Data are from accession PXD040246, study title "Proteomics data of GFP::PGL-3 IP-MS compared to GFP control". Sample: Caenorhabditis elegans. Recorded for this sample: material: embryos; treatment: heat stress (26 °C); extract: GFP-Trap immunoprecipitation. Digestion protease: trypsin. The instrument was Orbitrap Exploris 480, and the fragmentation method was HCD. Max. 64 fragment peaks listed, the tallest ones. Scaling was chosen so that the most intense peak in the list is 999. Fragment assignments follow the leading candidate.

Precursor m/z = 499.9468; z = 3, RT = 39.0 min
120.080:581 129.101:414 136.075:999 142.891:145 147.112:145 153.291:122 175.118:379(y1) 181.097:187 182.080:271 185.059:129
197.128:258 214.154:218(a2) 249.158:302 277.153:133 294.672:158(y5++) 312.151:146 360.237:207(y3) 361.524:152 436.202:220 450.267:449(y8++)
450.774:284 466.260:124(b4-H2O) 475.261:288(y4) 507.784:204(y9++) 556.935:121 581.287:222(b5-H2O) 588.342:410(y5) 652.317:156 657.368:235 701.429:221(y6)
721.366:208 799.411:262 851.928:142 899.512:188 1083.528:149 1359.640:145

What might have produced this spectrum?
QLLEDPTLLDGKR, 99%